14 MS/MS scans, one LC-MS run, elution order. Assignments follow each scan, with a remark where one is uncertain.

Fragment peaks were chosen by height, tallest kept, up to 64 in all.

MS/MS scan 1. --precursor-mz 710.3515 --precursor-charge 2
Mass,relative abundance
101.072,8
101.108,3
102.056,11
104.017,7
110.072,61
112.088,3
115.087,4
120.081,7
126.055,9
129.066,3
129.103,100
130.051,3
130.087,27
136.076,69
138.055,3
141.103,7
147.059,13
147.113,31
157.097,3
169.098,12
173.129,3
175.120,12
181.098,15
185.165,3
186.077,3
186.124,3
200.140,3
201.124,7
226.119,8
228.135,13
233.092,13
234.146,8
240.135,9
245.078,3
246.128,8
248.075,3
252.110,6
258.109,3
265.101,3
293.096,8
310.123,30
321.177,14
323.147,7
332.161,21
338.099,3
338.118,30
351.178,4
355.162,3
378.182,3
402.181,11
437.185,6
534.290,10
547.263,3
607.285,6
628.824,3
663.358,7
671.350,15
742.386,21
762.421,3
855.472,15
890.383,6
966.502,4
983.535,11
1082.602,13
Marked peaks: 101.07 = imm Q; 101.11 = imm K; 110.07 = imm H; 129.10 = y1-H2O; 130.09 = y1-NH3; 136.08 = imm Y; 147.11 = y1; 200.14 = internal VQ-CO; 228.14 = internal VQ; 234.15 = y2; 252.11 = internal HN; 310.12 = a2; 321.18 = y3; 323.15 = internal AHN; 338.12 = b2; 351.18 = internal HNV; 402.18 = internal C[Propionamide]VQ; 437.19 = b3; 534.29 = y5; 628.82 = y11++; 671.35 = y6; 742.39 = y7; 855.47 = y8; 966.50 = y9-NH3; 983.54 = y9; 1082.60 = y10
Top candidate: YC[Propionamide]VQIAHNVSSK (90%)
Formula: C61H98N18O19S
Protein: 60S ribosomal protein L32 (PF3D7_0903900, Q8I3B0)
Residues whose order the peaks leave open: N8-V9

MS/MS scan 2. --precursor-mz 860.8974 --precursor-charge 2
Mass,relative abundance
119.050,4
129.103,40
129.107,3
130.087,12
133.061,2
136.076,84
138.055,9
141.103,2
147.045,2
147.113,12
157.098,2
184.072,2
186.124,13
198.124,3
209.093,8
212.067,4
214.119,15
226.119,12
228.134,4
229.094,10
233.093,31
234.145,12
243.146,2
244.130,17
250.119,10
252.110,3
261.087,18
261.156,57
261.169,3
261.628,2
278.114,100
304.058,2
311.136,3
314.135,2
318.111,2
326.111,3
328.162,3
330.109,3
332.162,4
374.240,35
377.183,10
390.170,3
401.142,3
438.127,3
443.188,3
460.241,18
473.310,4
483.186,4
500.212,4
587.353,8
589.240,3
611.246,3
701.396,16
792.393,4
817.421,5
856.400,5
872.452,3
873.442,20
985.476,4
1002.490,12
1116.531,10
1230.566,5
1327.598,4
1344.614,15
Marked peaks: 129.10 = y1-H2O; 130.09 = y1-NH3; 136.08 = imm Y; 147.11 = y1; 186.12 = internal NV-CO; 214.12 = internal NV; 228.13 = internal IN; 229.09 = internal NN; 243.15 = y2-H2O; 244.13 = y2-NH3; 250.12 = a2; 261.09 = b2-NH3; 261.16 = y2; 278.11 = b2; 328.16 = internal NVN; 374.24 = y3; 377.18 = b3; 401.14 = internal GN[Deamidated]NN; 443.19 = internal N[Deamidated]NNV; 473.31 = y4; 587.35 = y5; 701.40 = y6; 873.44 = y8; 1002.49 = y9; 1116.53 = y10; 1230.57 = y11; 1327.60 = y12-NH3; 1344.61 = y12
Top candidate: YNVNNNEGN[Deamidated]NNVINK (95%)
Formula: C70H109N23O28
Protein: Uncharacterized protein (PF3D7_0611800, C6KSW2)
Residues whose order the peaks leave open: Y1-N2, G8-N9

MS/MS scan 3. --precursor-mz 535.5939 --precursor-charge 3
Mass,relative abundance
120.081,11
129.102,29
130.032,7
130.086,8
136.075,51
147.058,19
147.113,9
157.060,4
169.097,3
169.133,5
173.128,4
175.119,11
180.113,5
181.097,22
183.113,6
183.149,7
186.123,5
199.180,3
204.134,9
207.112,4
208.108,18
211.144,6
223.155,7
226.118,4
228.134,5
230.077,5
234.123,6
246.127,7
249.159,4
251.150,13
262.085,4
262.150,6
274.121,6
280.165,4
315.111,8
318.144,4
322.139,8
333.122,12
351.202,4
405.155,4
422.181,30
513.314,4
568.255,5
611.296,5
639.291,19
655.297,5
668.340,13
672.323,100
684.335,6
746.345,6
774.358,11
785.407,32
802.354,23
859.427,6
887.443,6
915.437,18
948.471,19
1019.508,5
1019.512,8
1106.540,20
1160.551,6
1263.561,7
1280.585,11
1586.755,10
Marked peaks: 136.08 = imm Y; 175.12 = y1; 208.11 = b2-H2O; 223.16 = internal LH-CO; 226.12 = b2; 246.13 = internal VC[Propionamide]-CO; 251.15 = internal LH; 262.09 = internal C[Propionamide]S; 262.15 = y2; 274.12 = internal VC[Propionamide]; 315.11 = internal C[Propionamide]SA-H2O; 322.14 = internal SAY; 333.12 = internal C[Propionamide]SA; 405.16 = y3-NH3; 422.18 = y3; 568.26 = b5-H2O; 639.29 = b6-H2O; 655.30 = y5-NH3; 672.32 = y5; 785.41 = y6; 802.35 = b7-H2O; 915.44 = b8-H2O; 948.47 = y7; 1019.51 = y8; 1106.54 = y9; 1263.56 = y10-NH3; 1280.59 = y10
Top candidate: QPVC[Propionamide]SAYLHLC[Carbamidomethyl]SR (90%)
Formula: C68H109N21O20S2
Protein: High molecular weight rhoptry protein 2 (RhopH2, C0H571)
Residues whose order the peaks leave open: Q1-P2, H9-L10

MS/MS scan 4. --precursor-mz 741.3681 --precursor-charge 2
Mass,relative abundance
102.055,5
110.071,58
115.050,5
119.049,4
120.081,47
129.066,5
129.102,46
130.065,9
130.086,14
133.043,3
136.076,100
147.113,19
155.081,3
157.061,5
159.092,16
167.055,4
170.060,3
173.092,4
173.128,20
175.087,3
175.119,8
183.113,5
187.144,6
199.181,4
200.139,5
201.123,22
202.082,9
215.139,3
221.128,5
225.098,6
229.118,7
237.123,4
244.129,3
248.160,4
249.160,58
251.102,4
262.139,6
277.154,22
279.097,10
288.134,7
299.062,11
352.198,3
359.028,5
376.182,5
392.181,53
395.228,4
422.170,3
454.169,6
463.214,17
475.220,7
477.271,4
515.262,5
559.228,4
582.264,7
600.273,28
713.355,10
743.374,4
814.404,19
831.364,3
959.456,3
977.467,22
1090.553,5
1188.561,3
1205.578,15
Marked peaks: no ion series assigned
Top candidate: none found

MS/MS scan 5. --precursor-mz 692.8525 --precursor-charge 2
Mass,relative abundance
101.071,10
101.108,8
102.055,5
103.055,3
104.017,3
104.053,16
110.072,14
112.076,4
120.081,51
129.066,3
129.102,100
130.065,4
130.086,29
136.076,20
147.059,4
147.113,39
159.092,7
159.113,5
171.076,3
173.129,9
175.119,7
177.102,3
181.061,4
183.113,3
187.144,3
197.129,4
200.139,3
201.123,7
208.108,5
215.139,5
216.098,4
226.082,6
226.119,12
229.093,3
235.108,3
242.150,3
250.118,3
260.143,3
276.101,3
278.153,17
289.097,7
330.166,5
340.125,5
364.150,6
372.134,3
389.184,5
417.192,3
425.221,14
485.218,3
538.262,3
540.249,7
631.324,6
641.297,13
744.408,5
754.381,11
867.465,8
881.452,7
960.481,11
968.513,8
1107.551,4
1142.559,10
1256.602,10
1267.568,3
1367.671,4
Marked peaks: 101.11 = a1; 104.05 = imm M; 120.08 = imm F; 129.10 = y1-H2O; 130.09 = y1-NH3; 147.11 = y1; 187.14 = internal TL-CO; 197.13 = internal TL-H2O; 215.14 = internal TL; 226.12 = b2-NH3; 260.14 = y2-H2O; 276.10 = internal C[Propionamide]T; 278.15 = y2; 289.10 = internal NC[Propionamide]; 330.17 = internal LTD; 364.15 = internal TDF; 389.18 = internal C[Propionamide]TL; 417.19 = b3; 425.22 = y3; 540.25 = y4; 631.32 = b5; 641.30 = y5; 744.41 = b6; 754.38 = y6; 867.47 = y7; 960.48 = b8; 968.51 = y8; 1107.55 = b9; 1142.56 = y9; 1256.60 = y10
Top candidate: KNC[Propionamide]TLLTDFMK (90%)
Formula: C60H101N15O18S2
Protein: High molecular weight rhoptry protein 2 (RhopH2, C0H571)
Residues whose order the peaks leave open: none

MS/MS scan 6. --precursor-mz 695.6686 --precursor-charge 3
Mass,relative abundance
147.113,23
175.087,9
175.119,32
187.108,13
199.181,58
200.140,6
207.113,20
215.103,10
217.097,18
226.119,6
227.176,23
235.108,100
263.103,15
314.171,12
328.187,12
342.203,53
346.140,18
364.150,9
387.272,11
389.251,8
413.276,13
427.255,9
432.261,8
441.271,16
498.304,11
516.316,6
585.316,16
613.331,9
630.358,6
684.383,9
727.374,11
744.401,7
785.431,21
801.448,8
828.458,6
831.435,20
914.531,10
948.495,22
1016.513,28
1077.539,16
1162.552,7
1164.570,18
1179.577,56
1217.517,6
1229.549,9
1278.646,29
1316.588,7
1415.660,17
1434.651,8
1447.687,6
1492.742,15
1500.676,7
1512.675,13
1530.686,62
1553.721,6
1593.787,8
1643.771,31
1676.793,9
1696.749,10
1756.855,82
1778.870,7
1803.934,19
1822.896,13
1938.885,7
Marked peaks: 147.11 = y1; 235.11 = a2; 263.10 = b2; 346.14 = b3-H2O; 364.15 = b3; 389.25 = y3; 1492.74 = y13; 1593.79 = y14; 1696.75 = b15; 1822.90 = y16; 1938.89 = b17
Top candidate: DFTQTNALTNLPNLDNKK + a calcium ion in place of two protons (+37.947 Da) (site open) (40%)

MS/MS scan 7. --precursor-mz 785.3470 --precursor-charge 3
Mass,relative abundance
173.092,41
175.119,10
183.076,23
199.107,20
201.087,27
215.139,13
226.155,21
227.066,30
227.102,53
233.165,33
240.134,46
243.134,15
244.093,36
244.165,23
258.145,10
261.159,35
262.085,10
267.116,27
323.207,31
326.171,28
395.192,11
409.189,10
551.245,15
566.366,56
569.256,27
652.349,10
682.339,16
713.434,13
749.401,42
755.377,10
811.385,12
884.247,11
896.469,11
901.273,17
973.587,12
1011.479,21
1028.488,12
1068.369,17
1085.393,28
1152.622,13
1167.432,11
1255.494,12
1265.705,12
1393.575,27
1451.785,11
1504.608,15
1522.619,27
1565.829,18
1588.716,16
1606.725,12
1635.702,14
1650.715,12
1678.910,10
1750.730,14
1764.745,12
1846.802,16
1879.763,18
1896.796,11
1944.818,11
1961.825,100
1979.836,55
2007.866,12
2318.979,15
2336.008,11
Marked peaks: 173.09 = a2; 183.08 = b2-H2O; 201.09 = b2; 215.14 = internal EL-CO; 240.13 = internal EK-H2O; 243.13 = internal EL; 244.09 = y2-H2O; 258.15 = internal EK; 569.26 = b5-H2O; 682.34 = b6-H2O; 811.39 = b7-H2O; 884.25 = y7-NH3; 901.27 = y7; 1028.49 = b9; 1068.37 = y9-NH3; 1085.39 = y9; 1167.43 = y10-NH3; 1255.49 = y11; 1588.72 = b15-H2O; 1606.73 = b15; 1750.73 = y16-NH3; 1846.80 = b17-H2O; 1879.76 = y17-NH3; 1896.80 = y17; 1961.83 = b18-H2O; 1979.84 = b18; 2007.87 = y18-NH3
Top candidate: EAEKELEQAAAVAIDEEDIEN with a potassium ion in place of a proton (+37.956 Da) (unlocalised) (40%)

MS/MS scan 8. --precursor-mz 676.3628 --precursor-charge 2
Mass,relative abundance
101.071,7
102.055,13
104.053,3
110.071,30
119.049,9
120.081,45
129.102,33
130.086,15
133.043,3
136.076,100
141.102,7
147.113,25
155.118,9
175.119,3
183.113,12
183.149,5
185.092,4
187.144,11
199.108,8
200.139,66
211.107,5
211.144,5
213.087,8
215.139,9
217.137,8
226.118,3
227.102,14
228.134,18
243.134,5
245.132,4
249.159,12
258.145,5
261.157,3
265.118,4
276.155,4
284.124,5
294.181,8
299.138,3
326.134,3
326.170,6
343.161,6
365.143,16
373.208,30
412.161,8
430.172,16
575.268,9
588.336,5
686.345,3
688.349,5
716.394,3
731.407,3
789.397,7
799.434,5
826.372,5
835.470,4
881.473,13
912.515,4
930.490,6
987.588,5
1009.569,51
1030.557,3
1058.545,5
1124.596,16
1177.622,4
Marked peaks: 101.07 = imm Q; 120.08 = imm F; 129.10 = y1-H2O; 130.09 = y1-NH3; 147.11 = y1; 200.14 = a2; 211.11 = b2-NH3; 228.13 = b2; 294.18 = y2; 326.13 = b3-NH3; 326.17 = internal IDP; 343.16 = b3; 588.34 = internal PLLLE[Cation:Na]; 686.35 = y5; 716.39 = internal PLLLE[Cation:Na]Q; 799.43 = y6; 912.52 = y7; 930.49 = b8; 1009.57 = y8; 1030.56 = a9; 1058.55 = b9; 1124.60 = y9
Top candidate: NIDPLLLEQFK and a sodium ion in place of a proton (+21.982 Da), position not fixed by the fragments (90%)
Protein: 40S ribosomal protein S8 (PF3D7_1408600, Q8IM10)

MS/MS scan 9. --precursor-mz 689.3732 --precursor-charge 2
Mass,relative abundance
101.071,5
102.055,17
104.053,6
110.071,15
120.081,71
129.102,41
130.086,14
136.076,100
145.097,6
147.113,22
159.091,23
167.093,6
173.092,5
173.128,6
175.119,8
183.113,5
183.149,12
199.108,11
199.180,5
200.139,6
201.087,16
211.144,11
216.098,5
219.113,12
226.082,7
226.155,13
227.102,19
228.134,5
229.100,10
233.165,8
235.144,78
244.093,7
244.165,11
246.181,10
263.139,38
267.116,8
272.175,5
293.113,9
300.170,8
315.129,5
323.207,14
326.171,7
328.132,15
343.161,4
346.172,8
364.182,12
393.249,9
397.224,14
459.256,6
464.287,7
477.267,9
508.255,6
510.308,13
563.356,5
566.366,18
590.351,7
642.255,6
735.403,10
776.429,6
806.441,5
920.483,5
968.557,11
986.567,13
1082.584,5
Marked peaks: no ion series assigned
Top candidate: no reliable match

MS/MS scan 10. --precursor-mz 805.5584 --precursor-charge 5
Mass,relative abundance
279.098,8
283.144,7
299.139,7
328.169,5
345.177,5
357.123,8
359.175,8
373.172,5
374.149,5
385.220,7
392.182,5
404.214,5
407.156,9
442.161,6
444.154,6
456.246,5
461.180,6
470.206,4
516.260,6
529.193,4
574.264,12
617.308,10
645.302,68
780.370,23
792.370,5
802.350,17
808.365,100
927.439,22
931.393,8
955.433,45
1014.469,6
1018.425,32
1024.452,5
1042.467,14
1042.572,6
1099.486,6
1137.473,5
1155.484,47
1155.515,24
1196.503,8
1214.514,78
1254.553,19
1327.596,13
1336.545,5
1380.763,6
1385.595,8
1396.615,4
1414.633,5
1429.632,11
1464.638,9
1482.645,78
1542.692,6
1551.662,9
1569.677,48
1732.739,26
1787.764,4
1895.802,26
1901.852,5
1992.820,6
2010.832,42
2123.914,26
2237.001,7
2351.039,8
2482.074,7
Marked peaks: 279.10 = internal DY; 328.17 = internal PMV; 359.18 = internal MNL; 373.17 = internal SGDI; 374.15 = internal QMN; 385.22 = b3; 392.18 = internal LDY; 404.21 = y3; 407.16 = internal FSGD; 442.16 = internal DYY; 456.25 = internal NLLD; 461.18 = internal SQMN; 516.26 = b4; 529.19 = internal DYYS; 617.31 = a5; 645.30 = b5; 780.37 = a6; 802.35 = y6; 808.37 = b6; 927.44 = a7; 931.39 = y7; 955.43 = b7; 1014.47 = a8; 1018.43 = y8; 1024.45 = b8-H2O; 1042.47 = b8; 1099.49 = b9; 1137.47 = y9-H2O; 1155.48 = y9; 1196.50 = b10-H2O; 1214.51 = b10; 1254.55 = y10; 1327.60 = b11; 1385.60 = y11; 1396.62 = b12-H2O; 1414.63 = b12; 1464.64 = y12-H2O; 1482.65 = y12; 1542.69 = b13; 1551.66 = y13-H2O; 1569.68 = y13; 1732.74 = y14; 1787.76 = b15; 1895.80 = y15; 1992.82 = y16-H2O; 2010.83 = y16; 2123.91 = y17; 2237.00 = y18; 2351.04 = y19; 2482.07 = y20
Top candidate: IRDMEYFSGDISQMNLLDYYSPMVHSESHC[Propionamide]QEK (70%)

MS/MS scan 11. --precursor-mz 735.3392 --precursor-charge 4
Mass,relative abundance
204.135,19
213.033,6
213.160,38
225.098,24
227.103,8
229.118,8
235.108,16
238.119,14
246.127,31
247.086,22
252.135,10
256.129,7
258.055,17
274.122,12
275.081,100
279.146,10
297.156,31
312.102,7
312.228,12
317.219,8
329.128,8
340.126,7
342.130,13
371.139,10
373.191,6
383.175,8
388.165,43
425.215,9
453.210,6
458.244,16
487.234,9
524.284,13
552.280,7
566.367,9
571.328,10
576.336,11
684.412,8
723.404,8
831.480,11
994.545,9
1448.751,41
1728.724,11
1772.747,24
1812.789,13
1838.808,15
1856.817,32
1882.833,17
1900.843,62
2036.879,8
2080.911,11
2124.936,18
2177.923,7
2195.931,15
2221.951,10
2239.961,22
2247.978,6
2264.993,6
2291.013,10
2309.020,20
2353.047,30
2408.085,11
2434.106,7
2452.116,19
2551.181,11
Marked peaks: 204.14 = y2; 213.16 = internal IV; 225.10 = internal SH; 229.12 = internal ID; 246.13 = internal C[Carbamidomethyl]I-CO; 247.09 = a2; 258.06 = b2-NH3; 274.12 = internal C[Carbamidomethyl]I; 275.08 = b2; 312.23 = internal IVV; 317.22 = y3; 340.13 = internal DSH; 371.14 = b3-NH3; 373.19 = internal C[Carbamidomethyl]IV; 388.17 = b3; 453.21 = internal IDSH; 487.23 = b4; 576.34 = y6; 723.40 = y7; 1882.83 = y16-H2O; 1900.84 = y16; 2124.94 = y18; 2221.95 = y19-H2O; 2239.96 = y19; 2353.05 = y20; 2434.11 = y21-H2O; 2452.12 = y21; 2551.18 = y22
Top candidate: NC[Carbamidomethyl]IVVIDSHPFTTWYENTFGTTLGK, carrying a calcium ion in place of two protons (+37.947 Da) at an undetermined site (40%)

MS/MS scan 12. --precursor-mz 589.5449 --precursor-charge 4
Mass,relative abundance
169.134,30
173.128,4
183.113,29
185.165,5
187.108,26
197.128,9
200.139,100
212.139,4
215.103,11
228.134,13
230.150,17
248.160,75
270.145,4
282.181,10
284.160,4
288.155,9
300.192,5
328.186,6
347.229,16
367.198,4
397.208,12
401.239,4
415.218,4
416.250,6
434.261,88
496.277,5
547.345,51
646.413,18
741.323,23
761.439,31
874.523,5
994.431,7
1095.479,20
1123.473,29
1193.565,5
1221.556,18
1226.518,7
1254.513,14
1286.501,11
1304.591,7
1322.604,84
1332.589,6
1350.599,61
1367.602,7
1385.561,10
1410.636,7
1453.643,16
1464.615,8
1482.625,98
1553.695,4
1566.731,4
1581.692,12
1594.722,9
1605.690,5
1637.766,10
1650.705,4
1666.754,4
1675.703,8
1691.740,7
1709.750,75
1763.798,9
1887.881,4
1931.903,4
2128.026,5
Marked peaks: 169.13 = internal PV-CO; 187.11 = internal VS; 197.13 = internal PV; 200.14 = a2; 215.10 = internal DV; 228.13 = b2; 230.15 = y2-H2O; 248.16 = y2; 270.15 = internal VST-H2O; 282.18 = internal VIS-H2O; 284.16 = internal PVS; 288.16 = internal VST; 300.19 = internal VIS; 328.19 = internal IDV; 347.23 = y3; 401.24 = internal ISVT; 415.22 = internal DVIS; 416.25 = y4-H2O; 434.26 = y4; 547.35 = y5; 646.41 = y6; 761.44 = y7; 874.52 = y8; 1322.60 = a12; 1332.59 = b12-H2O; 1350.60 = b12; 1464.62 = b13-NH3; 1566.73 = a14; 1594.72 = b14; 1691.74 = b15-H2O; 1709.75 = b15; 1931.90 = y17; 2128.03 = y19
Top candidate: NLPVSTVFNPNEMIDVISVTK + a calcium ion in place of two protons (+37.947 Da) (site open) (90%)
Protein: 60S ribosomal protein L3 (PF3D7_1027800, Q8IJC6)

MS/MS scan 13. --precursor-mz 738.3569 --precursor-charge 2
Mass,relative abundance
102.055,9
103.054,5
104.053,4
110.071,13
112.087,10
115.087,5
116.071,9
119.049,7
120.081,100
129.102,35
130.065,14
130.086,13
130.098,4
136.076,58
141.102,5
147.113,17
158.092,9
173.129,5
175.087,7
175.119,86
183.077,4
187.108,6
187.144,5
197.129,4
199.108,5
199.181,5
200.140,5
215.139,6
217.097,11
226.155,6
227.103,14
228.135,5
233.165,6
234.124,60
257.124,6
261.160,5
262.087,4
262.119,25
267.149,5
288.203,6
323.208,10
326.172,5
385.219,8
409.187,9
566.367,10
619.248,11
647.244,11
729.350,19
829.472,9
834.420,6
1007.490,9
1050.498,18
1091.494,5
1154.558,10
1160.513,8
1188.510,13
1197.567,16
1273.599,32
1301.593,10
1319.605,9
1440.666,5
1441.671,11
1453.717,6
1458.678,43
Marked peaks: 112.09 = imm R-NH3; 120.08 = imm F; 158.09 = y1-NH3; 175.12 = y1; 200.14 = internal NI-CO; 228.14 = internal NI; 234.12 = a2; 262.12 = b2; 288.20 = y2; 385.22 = y3-NH3; 409.19 = b3; 619.25 = a5; 647.24 = b5; 729.35 = precursor-H2O++; 829.47 = y6; 1050.50 = y8-NH3; 1160.51 = a9; 1188.51 = b9; 1197.57 = y9-NH3; 1273.60 = a10; 1301.59 = b10
Top candidate: NFFSELWQNIR, carrying a sodium ion in place of a proton (+21.982 Da) at an undetermined site (90%)
Protein: High molecular weight rhoptry protein 2 (RhopH2, C0H571)

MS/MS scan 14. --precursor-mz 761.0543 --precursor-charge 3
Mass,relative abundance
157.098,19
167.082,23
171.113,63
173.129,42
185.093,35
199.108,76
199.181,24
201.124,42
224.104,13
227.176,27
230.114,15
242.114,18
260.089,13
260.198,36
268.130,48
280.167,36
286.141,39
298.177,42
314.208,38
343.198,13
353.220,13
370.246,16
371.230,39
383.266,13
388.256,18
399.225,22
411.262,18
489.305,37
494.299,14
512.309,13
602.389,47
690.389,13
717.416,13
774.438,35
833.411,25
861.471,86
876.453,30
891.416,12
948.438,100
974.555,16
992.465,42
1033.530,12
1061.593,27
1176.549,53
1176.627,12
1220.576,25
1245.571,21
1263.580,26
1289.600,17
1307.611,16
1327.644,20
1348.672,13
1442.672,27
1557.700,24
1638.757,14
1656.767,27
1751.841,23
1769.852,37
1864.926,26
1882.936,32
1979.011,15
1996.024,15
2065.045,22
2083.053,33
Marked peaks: 157.10 = internal PS-CO; 167.08 = internal PS-H2O; 171.11 = a2; 173.13 = internal SL-CO; 185.09 = internal PS; 199.11 = b2; 199.18 = internal LL-CO; 201.12 = internal SL; 227.18 = internal LL; 230.11 = internal TQ; 260.09 = internal SGD; 260.20 = y2; 268.13 = b3-H2O; 280.17 = internal PSL-H2O; 286.14 = b3; 298.18 = internal PSL; 314.21 = internal SLL; 343.20 = internal LTQ; 370.25 = y3-H2O; 371.23 = y3-NH3; 388.26 = y3; 399.23 = b4; 411.26 = internal PSLL; 489.31 = y4; 494.30 = b5-H2O; 512.31 = b5; 602.39 = y5; 717.42 = y6; 774.44 = y7; 861.47 = y8; 974.56 = y9; 992.47 = b9; 1061.59 = y10; 1220.58 = b11; 1289.60 = b12-H2O; 1307.61 = b12; 1442.67 = y13; 1557.70 = y14; 1638.76 = y15-H2O; 1656.77 = y15; 1751.84 = y16-H2O; 1769.85 = y16; 1864.93 = y17-H2O; 1882.94 = y17; 1979.01 = y18-NH3; 1996.02 = y18; 2065.05 = y19-H2O; 2083.05 = y19
Top candidate: TPSLLLVDDIDSLSGDLTQLK, carrying a calcium ion in place of two protons (+37.947 Da) at an undetermined site (90%)
Protein: DnaJ homolog subfamily C member 16 (PF3D7_1108700, Q8IIR6)

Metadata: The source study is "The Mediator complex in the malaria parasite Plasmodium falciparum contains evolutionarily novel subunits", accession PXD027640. Source species: Plasmodium falciparum 3D7. The proteins were cleaved with trypsin. The mass spectrometer used for acquisition was Q Exactive.